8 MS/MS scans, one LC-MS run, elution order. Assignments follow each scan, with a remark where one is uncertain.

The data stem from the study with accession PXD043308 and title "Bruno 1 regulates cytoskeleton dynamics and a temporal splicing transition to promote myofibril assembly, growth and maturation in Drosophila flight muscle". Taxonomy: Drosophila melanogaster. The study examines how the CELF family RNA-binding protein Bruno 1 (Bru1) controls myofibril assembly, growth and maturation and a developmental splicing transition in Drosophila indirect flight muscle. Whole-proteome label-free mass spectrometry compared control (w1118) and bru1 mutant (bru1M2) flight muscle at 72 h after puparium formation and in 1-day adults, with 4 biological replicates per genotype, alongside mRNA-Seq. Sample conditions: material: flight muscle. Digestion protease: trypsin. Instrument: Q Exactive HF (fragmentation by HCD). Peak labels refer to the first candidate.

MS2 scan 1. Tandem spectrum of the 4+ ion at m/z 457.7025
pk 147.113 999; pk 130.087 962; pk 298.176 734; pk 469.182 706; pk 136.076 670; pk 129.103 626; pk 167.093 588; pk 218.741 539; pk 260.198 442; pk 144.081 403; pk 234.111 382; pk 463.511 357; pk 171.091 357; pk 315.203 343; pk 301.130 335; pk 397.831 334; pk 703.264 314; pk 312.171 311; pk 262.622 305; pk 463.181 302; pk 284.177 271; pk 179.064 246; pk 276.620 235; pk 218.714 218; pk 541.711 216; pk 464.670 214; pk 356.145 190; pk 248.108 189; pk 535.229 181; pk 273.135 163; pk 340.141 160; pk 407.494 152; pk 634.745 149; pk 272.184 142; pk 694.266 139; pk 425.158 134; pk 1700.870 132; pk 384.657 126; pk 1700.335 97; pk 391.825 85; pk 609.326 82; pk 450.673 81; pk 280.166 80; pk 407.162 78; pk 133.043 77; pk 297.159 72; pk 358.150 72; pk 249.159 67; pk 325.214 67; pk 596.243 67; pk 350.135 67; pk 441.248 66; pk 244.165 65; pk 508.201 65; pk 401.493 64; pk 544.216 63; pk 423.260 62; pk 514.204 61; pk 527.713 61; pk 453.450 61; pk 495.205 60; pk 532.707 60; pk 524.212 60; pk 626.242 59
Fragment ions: 129.103 y1-H2O, 130.087 y1-NH3, 133.043 imm(C(cam)), 136.076 imm(Y), 147.113 y1, 260.198 y2, 273.135 a2, 276.620 b4^2, 301.130 b2, 340.141 b3-H2O, 350.135 int ADY, 358.150 b3, 384.657 b6^2, 407.162 b10^3, 423.260 y3, 453.450 p-NH3^4, 464.670 b7^2, 469.182 b12^3, 532.707 b9-H2O^2, 541.711 b9^2, 609.326 y5, 694.266 b12-H2O^2, 703.264 b12^2
Candidates, best first:
#1 HYGH(cam)TDC(cam)PGHADYIK: low
#2 HYGHTD(cam)C(cam)PGHADYIK: very low
#3 HYGHTDC(cam)PGH(cam)ADYIK: very low
These differ only in where the modification sits.

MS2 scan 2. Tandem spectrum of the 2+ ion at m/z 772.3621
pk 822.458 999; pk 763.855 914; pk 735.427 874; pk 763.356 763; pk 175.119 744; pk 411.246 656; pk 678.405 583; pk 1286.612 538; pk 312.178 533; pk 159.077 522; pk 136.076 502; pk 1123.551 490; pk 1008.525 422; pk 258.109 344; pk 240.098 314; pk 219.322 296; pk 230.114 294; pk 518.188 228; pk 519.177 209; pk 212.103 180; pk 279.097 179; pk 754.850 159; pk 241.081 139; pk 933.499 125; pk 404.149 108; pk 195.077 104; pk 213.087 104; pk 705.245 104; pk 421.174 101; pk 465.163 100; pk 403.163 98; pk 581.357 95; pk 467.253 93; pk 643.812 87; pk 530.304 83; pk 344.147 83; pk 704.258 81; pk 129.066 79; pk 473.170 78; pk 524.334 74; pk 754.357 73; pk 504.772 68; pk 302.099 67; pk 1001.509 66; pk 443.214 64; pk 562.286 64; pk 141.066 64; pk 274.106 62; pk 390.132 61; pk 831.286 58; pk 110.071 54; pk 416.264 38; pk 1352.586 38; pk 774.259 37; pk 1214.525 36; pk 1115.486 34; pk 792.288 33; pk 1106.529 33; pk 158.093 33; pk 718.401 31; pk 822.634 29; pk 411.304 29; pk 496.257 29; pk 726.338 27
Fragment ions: 110.071 imm(H), 136.076 imm(Y), 158.093 y1-NH3, 175.119 y1, 212.103 int GPG, 230.114 a2, 240.098 b2-H2O, 241.081 b2-NH3, 258.109 b2, 274.106 int E(cam)S, 279.097 int YD, 302.099 int DE(cam), 312.178 y2, 403.163 b3-H2O, 404.149 b3-NH3, 411.246 y3, 421.174 b3, 465.163 int YDE(cam), 496.257 y9-NH3^2, 504.772 y9^2, 518.188 b4-H2O, 519.177 b4-NH3, 524.334 y4, 562.286 y10^2, 581.357 y5, 643.812 y11^2, 678.405 y6, 704.258 b5-H2O, 705.245 b5-NH3, 718.401 y7-NH3, 735.427 y7, 763.356 p-H2O^2, 763.855 p-NH3^2, 822.458 y8, 1008.525 y9, 1106.529 y10-NH3, 1123.551 y10, 1214.525 b11-H2O, 1286.612 y11, 1352.586 b12-NH3
Candidates, best first:
#1 QEYDE(cam)SGPGIVHR: medium

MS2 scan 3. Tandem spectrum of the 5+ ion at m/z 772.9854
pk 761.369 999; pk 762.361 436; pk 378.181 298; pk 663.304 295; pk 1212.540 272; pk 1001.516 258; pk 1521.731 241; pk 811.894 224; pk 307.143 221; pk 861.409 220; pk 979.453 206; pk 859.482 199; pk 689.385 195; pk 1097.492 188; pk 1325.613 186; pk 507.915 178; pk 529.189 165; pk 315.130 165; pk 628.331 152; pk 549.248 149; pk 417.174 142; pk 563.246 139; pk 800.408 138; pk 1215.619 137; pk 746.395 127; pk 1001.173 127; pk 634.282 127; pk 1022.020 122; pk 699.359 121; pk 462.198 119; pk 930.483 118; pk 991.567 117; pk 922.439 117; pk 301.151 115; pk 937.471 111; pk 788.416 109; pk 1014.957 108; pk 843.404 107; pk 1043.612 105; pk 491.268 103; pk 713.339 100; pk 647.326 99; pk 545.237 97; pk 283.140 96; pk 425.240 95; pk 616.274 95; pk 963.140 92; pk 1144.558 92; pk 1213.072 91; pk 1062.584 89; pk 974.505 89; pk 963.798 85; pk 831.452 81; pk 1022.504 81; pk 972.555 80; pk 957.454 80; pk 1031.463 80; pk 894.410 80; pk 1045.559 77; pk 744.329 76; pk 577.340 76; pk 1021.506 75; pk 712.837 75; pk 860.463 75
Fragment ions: 283.140 int PGQ, 301.151 int TAQ, 307.143 y2, 315.130 b4, 378.181 y3, 425.240 int PVLD, 462.198 b5, 491.268 y4, 507.915 y13^3, 545.237 b6-H2O, 549.248 y9^2, 563.246 b6, 616.274 b7-H2O, 628.331 y5, 634.282 b7, 663.304 y11^2, 699.359 y6, 712.837 y12^2, 713.339 y12^2+i, 744.329 b8-H2O, 761.369 y13^2, 800.408 y7, 811.894 y14^2, 843.404 b9-H2O, 861.409 b9, 937.471 y8, 957.454 b10-NH3, 963.140 y26^3, 974.505 b10, 979.453 y17^2, 1001.516 b20-NH3^2, 1014.957 y18^2, 1097.492 y9, 1212.540 y10, 1325.613 y11, 1521.731 y13
Candidates, best first:
#1 GAADFTAQVIVLNHPGQIAN(deam)GYTPVLDC(cam)HTAHIAC(cam)K: fairly high
Mods: deamidation on N20, carbamidomethylation on C28 and carbamidomethylation on C35
Theoretical neutral mass: 3859.8774 Da

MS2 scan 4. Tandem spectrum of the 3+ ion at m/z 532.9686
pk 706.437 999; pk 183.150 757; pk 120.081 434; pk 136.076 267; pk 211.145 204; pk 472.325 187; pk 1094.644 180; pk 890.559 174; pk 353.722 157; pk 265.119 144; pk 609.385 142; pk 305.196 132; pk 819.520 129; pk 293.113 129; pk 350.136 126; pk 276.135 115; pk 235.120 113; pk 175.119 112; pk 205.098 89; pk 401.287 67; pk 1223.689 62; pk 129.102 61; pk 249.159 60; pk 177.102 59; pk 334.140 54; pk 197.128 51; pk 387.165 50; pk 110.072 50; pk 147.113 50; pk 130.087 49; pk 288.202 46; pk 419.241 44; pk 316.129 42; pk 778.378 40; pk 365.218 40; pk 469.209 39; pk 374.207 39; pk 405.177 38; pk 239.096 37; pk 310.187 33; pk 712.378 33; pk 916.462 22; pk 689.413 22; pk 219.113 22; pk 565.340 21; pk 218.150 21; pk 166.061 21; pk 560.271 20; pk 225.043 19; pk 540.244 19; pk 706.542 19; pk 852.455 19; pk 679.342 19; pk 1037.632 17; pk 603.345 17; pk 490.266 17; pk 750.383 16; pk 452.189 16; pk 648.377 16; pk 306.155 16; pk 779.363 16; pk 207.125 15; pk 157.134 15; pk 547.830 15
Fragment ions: 110.072 imm(H), 120.081 imm(F), 136.076 imm(Y), 175.119 y1, 177.102 int GF-CO, 183.150 a2, 205.098 int GF, 207.125 int PH-CO, 211.145 b2, 219.113 int FA, 235.120 int PH, 265.119 int YE-CO, 276.135 int GFA, 288.202 y2, 293.113 int YE, 305.196 y5^2, 306.155 int PHA, 316.129 int EGF-H2O, 334.140 int EGF, 350.136 int YEG, 353.722 y6^2, 374.207 b3, 401.287 y3, 405.177 int EGFA, 419.241 int ALPH, 472.325 y4, 547.830 y10^2, 560.271 b5, 603.345 y11-H2O^2, 609.385 y5, 689.413 y6-NH3, 706.437 y6, 750.383 a7, 778.378 b7, 819.520 y7, 890.559 y8, 1037.632 y9, 1094.644 y10, 1223.689 y11
Candidates, best first:
#1 PIYEGFALPHAILR: high
Mods: none
Theoretical neutral mass: 1595.8824 Da
Species: Drosophila melanogaster
Termini: one end was not made by the enzyme

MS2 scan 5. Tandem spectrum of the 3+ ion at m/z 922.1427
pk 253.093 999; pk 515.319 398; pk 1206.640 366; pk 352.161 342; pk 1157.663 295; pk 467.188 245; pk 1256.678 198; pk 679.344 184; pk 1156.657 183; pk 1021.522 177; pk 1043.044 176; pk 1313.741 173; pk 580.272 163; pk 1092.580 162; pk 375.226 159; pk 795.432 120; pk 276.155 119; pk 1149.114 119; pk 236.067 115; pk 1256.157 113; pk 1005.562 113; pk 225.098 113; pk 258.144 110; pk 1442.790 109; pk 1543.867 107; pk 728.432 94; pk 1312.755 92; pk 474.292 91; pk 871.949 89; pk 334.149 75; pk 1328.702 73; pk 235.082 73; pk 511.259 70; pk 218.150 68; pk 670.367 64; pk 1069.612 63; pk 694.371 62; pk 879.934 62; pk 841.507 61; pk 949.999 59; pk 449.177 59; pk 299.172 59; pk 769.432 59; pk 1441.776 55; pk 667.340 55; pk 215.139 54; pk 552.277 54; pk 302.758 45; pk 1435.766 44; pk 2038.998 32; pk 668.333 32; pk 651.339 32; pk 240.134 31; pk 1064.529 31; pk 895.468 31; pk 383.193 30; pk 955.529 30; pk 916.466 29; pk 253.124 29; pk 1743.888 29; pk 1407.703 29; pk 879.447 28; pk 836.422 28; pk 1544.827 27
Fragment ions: 215.139 int IT, 225.098 a2, 235.082 b2-H2O, 253.093 b2, 258.144 y2-H2O, 276.155 y2, 334.149 b3-H2O, 352.161 b3, 375.226 y3, 449.177 b4-H2O, 467.188 b4, 474.292 y4, 511.259 b8^2, 552.277 a5, 580.272 b5, 679.344 b6, 694.371 y6, 795.432 y7, 836.422 b15^2, 871.949 y17^2, 879.934 b16^2, 949.999 y18^2, 1005.562 y9, 1021.522 b8, 1043.044 y19^2, 1092.580 y10, 1149.114 y21^2, 1206.640 y12, 1256.157 y23^2, 1328.702 b11
Candidates, best first:
#1 DHVDLVWRPPINDGGSPITGYVVEK with an M+1 precursor: high
Mods: none
Theoretical neutral mass: 2762.4028 Da
Species: Drosophila melanogaster

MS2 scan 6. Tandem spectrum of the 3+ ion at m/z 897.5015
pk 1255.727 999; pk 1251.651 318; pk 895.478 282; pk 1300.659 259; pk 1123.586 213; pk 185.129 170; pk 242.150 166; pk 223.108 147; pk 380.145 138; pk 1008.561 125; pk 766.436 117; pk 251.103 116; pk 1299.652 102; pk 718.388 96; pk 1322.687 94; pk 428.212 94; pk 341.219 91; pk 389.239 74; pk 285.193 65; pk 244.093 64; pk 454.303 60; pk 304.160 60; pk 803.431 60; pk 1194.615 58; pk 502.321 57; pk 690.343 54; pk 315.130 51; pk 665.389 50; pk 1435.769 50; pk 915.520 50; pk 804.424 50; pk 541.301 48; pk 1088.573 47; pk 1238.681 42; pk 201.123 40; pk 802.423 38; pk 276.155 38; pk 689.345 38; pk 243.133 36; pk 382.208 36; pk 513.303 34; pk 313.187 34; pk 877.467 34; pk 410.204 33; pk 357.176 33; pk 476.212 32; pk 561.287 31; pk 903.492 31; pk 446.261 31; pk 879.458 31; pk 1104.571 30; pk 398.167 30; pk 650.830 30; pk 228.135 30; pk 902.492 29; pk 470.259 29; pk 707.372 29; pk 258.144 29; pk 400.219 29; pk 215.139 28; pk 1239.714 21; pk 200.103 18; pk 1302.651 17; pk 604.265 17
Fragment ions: 200.103 int AGA, 242.150 int LAG, 244.093 int GAD, 258.144 y2-H2O, 276.155 y2, 313.187 int LAGA, 315.130 int AGAD, 357.176 int GADI, 389.239 y3, 502.321 y4, 665.389 y5, 718.388 y13^2, 766.436 y6, 802.423 y15-NH3^2, 877.467 y7-H2O, 895.478 y7, 1008.561 y8, 1123.586 y9, 1194.615 y10, 1251.651 y11, 1322.687 y12, 1435.769 y13
Candidates, best first:
#1 FIRIHFGPTGKLAGADIETYLLEK with an M+1 precursor: high
Mods: none
Theoretical neutral mass: 2688.4639 Da

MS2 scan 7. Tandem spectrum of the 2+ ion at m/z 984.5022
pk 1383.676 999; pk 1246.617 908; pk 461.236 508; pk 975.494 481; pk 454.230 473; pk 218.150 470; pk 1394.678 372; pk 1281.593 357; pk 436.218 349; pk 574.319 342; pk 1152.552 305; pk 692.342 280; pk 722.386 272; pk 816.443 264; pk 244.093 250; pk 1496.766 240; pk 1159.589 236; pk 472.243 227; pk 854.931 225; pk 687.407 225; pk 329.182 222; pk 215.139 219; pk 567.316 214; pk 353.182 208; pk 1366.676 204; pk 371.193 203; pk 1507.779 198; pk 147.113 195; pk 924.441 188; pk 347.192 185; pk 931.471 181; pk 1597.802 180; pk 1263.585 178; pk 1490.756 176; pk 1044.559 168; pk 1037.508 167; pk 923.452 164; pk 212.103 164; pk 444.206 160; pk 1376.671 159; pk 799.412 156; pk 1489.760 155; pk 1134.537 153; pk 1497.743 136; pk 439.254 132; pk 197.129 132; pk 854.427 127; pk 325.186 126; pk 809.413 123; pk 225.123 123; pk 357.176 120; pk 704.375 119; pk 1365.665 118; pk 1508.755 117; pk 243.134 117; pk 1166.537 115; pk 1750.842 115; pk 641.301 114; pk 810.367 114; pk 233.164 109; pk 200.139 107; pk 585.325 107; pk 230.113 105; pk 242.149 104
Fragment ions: 147.113 y1, 200.139 y2-H2O, 212.103 int QT-H2O, 215.139 a2, 218.150 y2, 225.123 b2-H2O, 230.113 int QT, 242.149 int LQ, 243.134 b2, 244.093 int NE, 329.182 y3-H2O, 347.192 y3, 353.182 b3-H2O, 357.176 int LNE, 371.193 b3, 444.206 y4-NH3, 454.230 b4-H2O, 461.236 y4, 472.243 b4, 567.316 b5-H2O, 574.319 y5, 585.325 b5, 641.301 b11^2, 687.407 y6, 692.342 y12^2, 704.375 b6-H2O, 722.386 b6, 799.412 y14^2, 809.413 b7, 816.443 y7, 854.427 y15-H2O^2, 854.931 y15-NH3^2, 924.441 b8, 931.471 y8, 975.494 p-H2O^2, 1044.559 y9, 1134.537 b10-H2O, 1152.552 b10, 1159.589 y10, 1246.617 y11, 1263.585 b11-H2O, 1281.593 b11, 1365.665 y12-H2O, 1376.671 b12-H2O, 1383.676 y12, 1394.678 b12, 1489.760 b13-H2O, 1490.756 b13-NH3, 1496.766 y13, 1507.779 b13, 1597.802 y14, 1750.842 b15
Candidates, best first:
#1 ELQTLHSDLDELLNEAK: high
Mods: none
Theoretical neutral mass: 1966.9848 Da
Termini: one end was not made by the enzyme

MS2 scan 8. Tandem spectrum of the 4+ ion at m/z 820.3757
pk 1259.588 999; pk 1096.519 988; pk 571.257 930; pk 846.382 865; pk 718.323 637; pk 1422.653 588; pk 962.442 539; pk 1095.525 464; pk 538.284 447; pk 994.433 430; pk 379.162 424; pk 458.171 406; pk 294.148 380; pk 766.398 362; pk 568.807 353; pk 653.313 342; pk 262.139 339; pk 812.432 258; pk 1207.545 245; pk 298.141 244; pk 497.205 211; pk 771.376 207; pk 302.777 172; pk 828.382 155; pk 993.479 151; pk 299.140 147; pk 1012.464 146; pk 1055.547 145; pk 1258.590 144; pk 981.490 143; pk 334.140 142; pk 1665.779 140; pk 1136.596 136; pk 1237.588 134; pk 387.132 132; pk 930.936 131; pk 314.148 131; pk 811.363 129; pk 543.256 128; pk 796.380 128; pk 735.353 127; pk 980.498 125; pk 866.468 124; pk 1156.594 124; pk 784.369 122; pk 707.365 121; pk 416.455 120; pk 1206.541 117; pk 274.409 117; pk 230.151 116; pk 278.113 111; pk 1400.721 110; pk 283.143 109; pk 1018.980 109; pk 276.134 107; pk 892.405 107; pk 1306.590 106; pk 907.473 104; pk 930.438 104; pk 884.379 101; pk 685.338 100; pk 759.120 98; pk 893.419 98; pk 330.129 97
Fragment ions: 230.151 y2-CH4SO, 294.148 y2, 387.132 b3, 771.376 y6, 784.369 y13^2, 892.405 y15^2, 1237.588 y10
Candidates, best first:
#1 C(cam)PESLFQPSFLGMESC(cam)GIHETVYNSIM(ox)K with an M+1 precursor: medium